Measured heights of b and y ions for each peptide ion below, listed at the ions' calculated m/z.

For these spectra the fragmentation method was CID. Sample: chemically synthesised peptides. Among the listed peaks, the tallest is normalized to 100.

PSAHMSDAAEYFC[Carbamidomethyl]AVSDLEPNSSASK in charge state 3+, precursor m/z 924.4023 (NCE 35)
297.148 <1> y_6^2+
305.182 <1> y_3
306.134 <1> b_6^2+
363.647 <1> b_7^2+
392.214 <3> y_4
393.188 <1> b_4
399.166 <1> b_8^2+
410.196 <1> y_8^2+
479.246 <2> y_5
499.206 <4> b_10^2+
524.229 <2> b_5
524.251 <2> y_10^2+
567.767 <1> y_11^2+
593.289 <3> y_6
611.261 <3> b_6
617.302 <1> y_12^2+
654.272 <4> b_12^2+
690.342 <88> y_7
726.288 <4> b_7
732.835 <3> y_14^2+
734.287 <7> b_13^2+
769.806 <26> b_14^2+
797.325 <5> b_8
806.370 <5> y_15^2+
819.340 <75> b_15^2+
819.384 <75> y_8
862.856 <22> b_16^2+
868.362 <4> b_9
932.468 <9> y_9
952.423 <1> y_17^2+
976.911 <35> b_18^2+
987.941 <2> y_18^2+
997.404 <10> b_10
1023.460 <2> y_19^2+
1041.433 <100> b_19^2+
1047.495 <17> y_10
1089.959 <3> b_20^2+
1124.489 <2> y_21^2+
1134.527 <40> y_11
1146.980 <2> b_21^2+
1160.468 <5> b_11
1190.009 <1> y_22^2+
1190.496 <7> b_22^2+
1233.596 <9> y_12
1258.539 <1> y_23^2+
1269.531 <11> b_24^2+
1304.633 <6> y_13
1307.536 <5> b_12
1313.047 <3> b_25^2+
1337.573 <1> y_25^2+
1464.663 <2> y_14
1467.567 <2> b_13
1538.604 <1> b_14
1611.732 <1> y_15
1637.672 <1> b_15
1774.795 <1> y_16

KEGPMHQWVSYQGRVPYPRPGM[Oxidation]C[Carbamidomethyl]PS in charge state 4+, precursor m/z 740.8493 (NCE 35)
227.444 <1> b_6^3+
258.145 <1> b_2
270.131 <1> b_7^3+
272.133 <1> b_5^2+
315.166 <1> b_3
332.157 <1> b_8^3+
340.663 <2> b_6^2+
363.133 <2> y_3
365.180 <1> b_9^3+
394.190 <1> b_10^3+
404.692 <6> b_7^2+
410.676 <1> y_7^2+
412.219 <1> b_4
459.202 <2> y_8^2+
491.231 <1> b_12^3+
497.239 <1> y_13^3+
497.732 <16> b_8^2+
543.260 <2> b_5
547.266 <30> b_9^2+
562.272 <2> b_14^3+
567.190 <1> y_5
589.260 <3> y_10^2+
590.782 <6> b_10^2+
594.280 <1> y_15^3+
595.295 <5> b_15^3+
623.291 <2> y_16^3+
627.646 <3> b_16^3+
638.794 <1> y_11^2+
656.314 <1> y_17^3+
664.243 <8> y_6
672.314 <8> b_11^2+
680.318 <20> b_6
682.000 <11> b_17^3+
714.351 <4> b_18^3+
716.845 <7> y_12^2+
718.340 <2> y_18^3+
745.356 <1> y_13^2+
761.026 <2> y_19^3+
764.854 <1> b_13^2+
766.385 <10> b_19^3+
798.736 <1> b_20^3+
808.377 <6> b_7
809.385 <15> y_14^2+
817.743 <1> b_21^3+
820.344 <2> y_7
850.393 <1> y_21^3+
866.755 <10> b_22^3+
882.744 <5> y_22^3+
890.917 <27> y_15^2+
892.438 <11> b_15^2+
917.397 <13> y_8
920.098 <36> b_23^3+
934.433 <100> y_16^2+
940.965 <2> b_16^2+
944.765 <62> y_24^3+
952.449 <12> b_24^3+
983.967 <46> y_17^2+
994.456 <2> b_8
1022.497 <4> b_17^2+
1077.006 <33> y_18^2+
1080.460 <1> y_9
1093.525 <2> b_9
1141.036 <6> y_19^2+
1177.513 <3> y_10
1180.557 <1> b_10
1197.600 <1> b_20^2+
1209.565 <1> y_20^2+
1275.085 <1> y_21^2+
1276.581 <1> y_11
1323.612 <1> y_22^2+
1343.620 <1> b_11
1489.704 <1> y_13

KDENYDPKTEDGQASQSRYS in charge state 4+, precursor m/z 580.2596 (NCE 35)
187.090 <1> b_3^2+
213.111 <1> y_3^2+
244.111 <1> b_4^2+
244.129 <1> b_2
256.627 <1> y_4^2+
269.113 <7> y_2
320.656 <6> y_5^2+
325.643 <2> b_5^2+
330.822 <1> b_8^3+
364.172 <12> y_6^2+
364.505 <12> b_9^3+
373.172 <1> b_3
383.156 <8> b_6^2+
399.691 <11> y_7^2+
407.519 <1> b_10^3+
425.214 <11> y_3
463.720 <3> y_8^2+
464.869 <5> b_12^3+
486.227 <4> y_13^3+
487.215 <6> b_4
492.231 <6> y_9^2+
495.730 <4> b_8^2+
507.555 <23> b_13^3+
546.254 <60> b_9^2+
549.744 <10> y_10^2+
610.775 <4> b_10^2+
611.275 <4> y_16^3+
614.265 <2> y_11^2+
631.941 <27> b_17^3+
640.305 <44> y_5
649.289 <1> y_17^3+
650.278 <6> b_5
664.789 <1> y_12^2+
668.289 <12> b_11^2+
683.975 <43> b_18^3+
692.303 <3> y_18^3+
696.799 <11> b_12^2+
727.337 <33> y_6
730.645 <8> y_19^3+
760.829 <100> b_13^2+
765.305 <73> b_6
777.363 <7> y_14^2+
796.347 <75> b_14^2+
798.374 <18> y_7
839.863 <6> b_15^2+
862.358 <1> b_7
903.892 <1> b_16^2+
916.408 <1> y_16^2+
926.433 <3> y_8
947.409 <1> b_17^2+
973.430 <1> y_17^2+
983.454 <1> y_9
990.453 <1> b_8
1025.459 <1> b_18^2+
1095.464 <1> y_19^2+
1098.481 <1> y_10
1220.543 <1> b_10
1335.570 <1> b_11
1392.591 <1> b_12

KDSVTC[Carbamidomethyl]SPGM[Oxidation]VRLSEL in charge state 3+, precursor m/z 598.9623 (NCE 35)
244.129 <1> b_2
261.145 <2> y_2
266.142 <1> b_5^2+
309.184 <1> y_5^2+
331.161 <1> b_3
346.158 <1> b_6^2+
348.177 <1> y_3
389.674 <3> b_7^2+
430.230 <3> b_4
432.236 <2> y_7^2+
438.200 <1> b_8^2+
460.747 <1> y_8^2+
461.261 <3> y_4
466.711 <1> b_9^2+
509.273 <23> y_9^2+
531.277 <5> b_5
540.228 <7> b_10^2+
552.790 <7> y_10^2+
589.763 <10> b_11^2+
617.362 <6> y_5
632.805 <4> y_11^2+
667.813 <14> b_12^2+
683.329 <6> y_12^2+
691.308 <4> b_6
716.430 <5> y_6
724.355 <13> b_13^2+
732.863 <1> y_13^2+
767.871 <33> b_14^2+
776.379 <1> y_14^2+
778.340 <17> b_7
832.393 <100> b_15^2+
863.466 <2> y_7
875.393 <1> b_8
920.487 <2> y_8
932.414 <1> b_9
1017.540 <6> y_9
1079.450 <1> b_10
1104.572 <1> y_10
1178.518 <1> b_11
1334.619 <1> b_12

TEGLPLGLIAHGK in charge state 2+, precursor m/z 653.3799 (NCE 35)
204.134 <1> y_2
231.098 <7> b_2
288.119 <20> b_3
341.193 <2> y_3
348.214 <1> y_7^2+
401.203 <11> b_4
404.756 <1> y_8^2+
412.230 <4> y_4
453.282 <10> y_9^2+
498.256 <1> b_5
509.824 <2> y_10^2+
525.314 <6> y_5
538.335 <13> y_11^2+
551.816 <1> b_11^2+
580.327 <1> b_12^2+
602.856 <1> y_12^2+
611.340 <2> b_6
638.398 <2> y_6
668.361 <1> b_7
695.420 <8> y_7
781.445 <2> b_8
808.504 <2> y_8
894.529 <2> b_9
905.557 <100> y_9
965.567 <1> b_10
1018.641 <1> y_10
1075.662 <7> y_11
1102.625 <3> b_11
1159.647 <1> b_12
1204.705 <1> y_12

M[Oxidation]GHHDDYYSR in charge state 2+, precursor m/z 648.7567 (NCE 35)
205.064 <3> b_2
262.151 <4> y_2
342.123 <15> b_3
355.122 <1> b_6^2+
425.214 <4> y_3
478.199 <19> y_7^2+
479.182 <13> b_4
518.185 <2> b_8^2+
546.728 <100> y_8^2+
561.701 <1> b_9^2+
575.239 <17> y_9^2+
588.278 <52> y_4
594.209 <33> b_5
703.305 <22> y_5
709.236 <31> b_6
818.332 <23> y_6
872.299 <4> b_7
955.390 <87> y_7
1035.363 <1> b_8
1092.449 <7> y_8
1122.395 <1> b_9

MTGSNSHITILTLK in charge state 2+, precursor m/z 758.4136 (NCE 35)
233.095 <2> b_2
260.197 <8> y_2
290.117 <1> b_3
361.245 <22> y_3
377.149 <4> b_4
401.276 <1> y_7^2+
465.211 <1> b_9^2+
469.805 <6> y_8^2+
474.329 <39> y_4
491.192 <7> b_5
513.321 <7> y_9^2+
570.343 <7> y_10^2+
578.224 <5> b_6
578.295 <5> b_11^2+
587.413 <16> y_5
613.859 <19> y_11^2+
628.819 <7> b_12^2+
642.370 <100> y_12^2+
685.361 <8> b_13^2+
688.460 <63> y_6
692.893 <50> y_13^2+
715.283 <19> b_7
801.544 <33> y_7
828.367 <38> b_8
929.415 <12> b_9
938.603 <47> y_8
1025.635 <45> y_9
1042.499 <29> b_10
1139.678 <23> y_10
1155.583 <41> b_11
1226.710 <4> y_11
1256.630 <19> b_12
1283.732 <21> y_12
1369.714 <26> b_13
1384.779 <5> y_13

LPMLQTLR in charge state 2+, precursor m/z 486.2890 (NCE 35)
175.119 <1> y_1
211.144 <4> b_2
259.158 <1> y_4^2+
288.203 <1> y_2
315.700 <1> y_5^2+
342.185 <4> b_3
381.221 <5> y_6^2+
389.251 <5> y_3
429.747 <100> y_7^2+
455.269 <4> b_4
517.309 <14> y_4
583.327 <2> b_5
630.393 <15> y_5
684.375 <1> b_6
761.434 <26> y_6
797.459 <1> b_7
858.487 <6> y_7

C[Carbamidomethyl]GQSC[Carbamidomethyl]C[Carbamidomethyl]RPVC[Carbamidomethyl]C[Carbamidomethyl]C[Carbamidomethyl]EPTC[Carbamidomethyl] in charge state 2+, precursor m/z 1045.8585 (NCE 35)
346.118 <3> b_3
377.149 <34> y_3
506.192 <4> y_4
553.220 <1> b_9^2+
593.181 <1> b_5
666.222 <5> y_5
713.251 <1> b_11^2+
749.772 <2> y_11^2+
753.211 <1> b_6
793.266 <2> b_12^2+
826.253 <9> y_6
857.788 <22> b_13^2+
873.303 <7> y_13^2+
906.314 <6> b_14^2+
909.312 <33> b_7
937.332 <7> y_14^2+
956.838 <58> b_15^2+
965.843 <2> y_15^2+
986.283 <42> y_7
1006.365 <3> b_8
1085.352 <3> y_8
1105.434 <66> b_9
1182.405 <21> y_9
1265.464 <22> b_10
1338.506 <8> y_10
1425.495 <8> b_11
1498.536 <4> y_11
1585.526 <11> b_12
1658.567 <4> y_12
1714.568 <100> b_13
1745.599 <7> y_13
1873.658 <1> y_14
1912.669 <1> b_15

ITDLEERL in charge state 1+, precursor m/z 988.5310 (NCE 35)
288.203 <4> y_2
330.166 <2> b_3
417.246 <27> y_3
443.250 <1> b_4
546.288 <21> y_4
572.293 <3> b_5
659.372 <100> y_5
701.335 <2> b_6
774.399 <7> y_6
857.436 <23> b_7
875.447 <97> y_7

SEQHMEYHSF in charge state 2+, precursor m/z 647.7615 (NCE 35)
217.082 <1> b_2
253.118 <5> y_2
307.124 <1> b_5^2+
345.140 <1> b_3
390.177 <1> y_3
407.165 <1> y_6^2+
453.177 <1> b_7^2+
482.199 <100> b_4
521.706 <13> b_8^2+
553.241 <1> y_4
565.222 <32> b_9^2+
604.245 <3> y_9^2+
613.240 <1> b_5
682.283 <1> y_5
742.282 <1> b_6
813.324 <1> y_6
905.346 <1> b_7
950.383 <1> y_7
1042.405 <11> b_8
1078.441 <1> y_8
1129.437 <3> b_9
1207.484 <1> y_9

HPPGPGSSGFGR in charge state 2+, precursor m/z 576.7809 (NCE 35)
175.119 <1> y_1
232.140 <1> y_2
235.119 <6> b_2
272.137 <1> b_6^2+
332.172 <1> b_3
334.162 <1> y_7^2+
359.169 <1> b_8^2+
379.209 <1> y_3
382.688 <1> y_8^2+
387.680 <1> b_9^2+
389.193 <1> b_4
411.199 <1> y_9^2+
436.230 <1> y_4
459.725 <2> y_10^2+
461.214 <1> b_10^2+
486.246 <1> b_5
489.725 <1> b_11^2+
508.251 <100> y_11^2+
523.262 <1> y_5
543.267 <1> b_6
610.294 <1> y_6
630.299 <1> b_7
667.316 <1> y_7
717.331 <1> b_8
764.369 <1> y_8
774.353 <1> b_9
821.390 <6> y_9
918.443 <12> y_10
921.421 <1> b_10
978.443 <1> b_11
1015.496 <2> y_11

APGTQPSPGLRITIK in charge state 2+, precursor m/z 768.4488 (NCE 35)
226.119 <1> b_3
260.197 <1> y_2
327.166 <3> b_4
361.245 <2> y_3
400.771 <1> y_7^2+
449.298 <1> y_8^2+
455.225 <17> b_5
474.329 <3> y_4
541.340 <7> y_10^2+
552.278 <2> b_6
588.330 <3> b_12^2+
605.369 <4> y_11^2+
630.430 <8> y_5
638.854 <5> b_13^2+
639.310 <8> b_7
655.893 <10> y_12^2+
684.404 <25> y_13^2+
695.396 <23> b_14^2+
732.930 <33> y_14^2+
736.362 <22> b_8
743.514 <2> y_6
793.384 <1> b_9
800.535 <2> y_7
897.588 <22> y_8
906.468 <2> b_10
984.620 <5> y_9
1062.569 <3> b_11
1081.673 <100> y_10
1175.653 <3> b_12
1209.731 <6> y_11
1276.701 <2> b_13
1310.779 <3> y_12
1367.801 <3> y_13
1389.785 <6> b_14

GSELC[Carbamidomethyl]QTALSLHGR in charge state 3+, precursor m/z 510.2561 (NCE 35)
145.061 <1> b_2
175.119 <1> y_1
185.103 <1> y_3^2+
232.140 <1> y_2
241.645 <1> y_4^2+
274.103 <9> b_3
285.161 <6> y_5^2+
341.703 <7> y_6^2+
369.199 <8> y_3
377.222 <4> y_7^2+
387.187 <10> b_4
427.746 <11> y_8^2+
482.283 <5> y_4
491.775 <25> y_9^2+
547.218 <3> b_5
569.315 <5> y_5
571.790 <73> y_10^2+
628.332 <100> y_11^2+
649.314 <1> b_12^2+
675.277 <2> b_6
677.825 <1> b_13^2+
682.399 <3> y_6
692.854 <60> y_12^2+
736.370 <1> y_13^2+
753.437 <1> y_7
776.324 <1> b_7
847.361 <1> b_8
854.484 <1> y_8
960.445 <1> b_9
982.543 <1> y_9
1047.478 <1> b_10
1142.573 <1> y_10